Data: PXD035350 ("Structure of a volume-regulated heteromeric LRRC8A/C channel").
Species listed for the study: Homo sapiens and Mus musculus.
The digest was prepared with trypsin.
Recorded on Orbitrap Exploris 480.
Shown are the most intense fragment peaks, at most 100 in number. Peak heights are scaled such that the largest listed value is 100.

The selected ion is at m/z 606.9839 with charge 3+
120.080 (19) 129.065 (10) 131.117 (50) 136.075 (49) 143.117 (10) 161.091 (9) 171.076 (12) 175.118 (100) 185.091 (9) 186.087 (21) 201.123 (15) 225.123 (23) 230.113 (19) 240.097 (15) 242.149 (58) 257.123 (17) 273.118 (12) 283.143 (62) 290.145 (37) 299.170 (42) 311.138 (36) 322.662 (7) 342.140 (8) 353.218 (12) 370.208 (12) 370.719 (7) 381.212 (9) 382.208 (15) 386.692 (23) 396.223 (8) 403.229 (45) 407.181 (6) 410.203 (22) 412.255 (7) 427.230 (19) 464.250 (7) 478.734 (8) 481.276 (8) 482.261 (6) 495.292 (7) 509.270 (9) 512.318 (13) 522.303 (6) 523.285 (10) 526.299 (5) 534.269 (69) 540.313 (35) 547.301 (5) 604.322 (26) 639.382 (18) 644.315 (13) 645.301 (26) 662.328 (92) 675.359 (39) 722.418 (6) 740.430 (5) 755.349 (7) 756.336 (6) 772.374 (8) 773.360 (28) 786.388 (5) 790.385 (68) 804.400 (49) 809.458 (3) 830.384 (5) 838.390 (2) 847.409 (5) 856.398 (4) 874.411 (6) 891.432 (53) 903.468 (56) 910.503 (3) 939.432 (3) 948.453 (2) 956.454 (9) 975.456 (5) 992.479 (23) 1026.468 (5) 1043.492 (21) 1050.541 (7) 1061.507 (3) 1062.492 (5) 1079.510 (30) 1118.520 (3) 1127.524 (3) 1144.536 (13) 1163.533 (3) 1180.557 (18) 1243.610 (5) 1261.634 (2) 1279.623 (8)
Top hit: LQQGIVTSTTQQMIDR, probability 0.99
Chemical formula: C75H131N23O27S
Calculated mass: 1817.9305 Da
Precursor error: -0.4 ppm
Explained intensity: 60%
Bonds covered: 14 of 15
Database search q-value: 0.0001
Observed mass: 1817.930 Da
Annotation: 175.118 y1; 186.087 QG internal; 201.123 VT internal; 225.123 b2-NH3; 230.113 TQ internal; 242.149 b2; 257.123 QQ internal; 273.118 y2-NH3; 290.145 y2; 299.170 QGI internal; 322.662 y5-H2O++; 370.208 b3; 386.692 y6-H2O++; 403.229 y3; 410.203 b4-NH3; 427.230 b4; 512.318 a5; 522.303 b5-H2O; 523.285 b5-NH3; 534.269 y4; 540.313 b5; 639.382 b6; 644.315 y5-H2O; 645.301 y5-NH3; 662.328 y5; 722.418 b7-H2O; 740.430 b7; 772.374 y6-H2O; 773.360 y6-NH3; 790.385 y6; 874.411 y7-NH3; 891.432 y7; 910.503 b9-H2O; 975.456 y8-NH3; 992.479 y8; 1061.507 y9-H2O; 1062.492 y9-NH3; 1079.510 y9; 1163.533 y10-NH3; 1180.557 y10; 1279.623 y11
Further peaks fit a co-eluting peptide: YFVEAGAMAVR, charge 2, m/z 607.30; its peaks: 311.138 b2; 547.301 y5; 604.322 y6; 675.359 y7; 804.400 y8; 903.468 y9; 1050.541 y10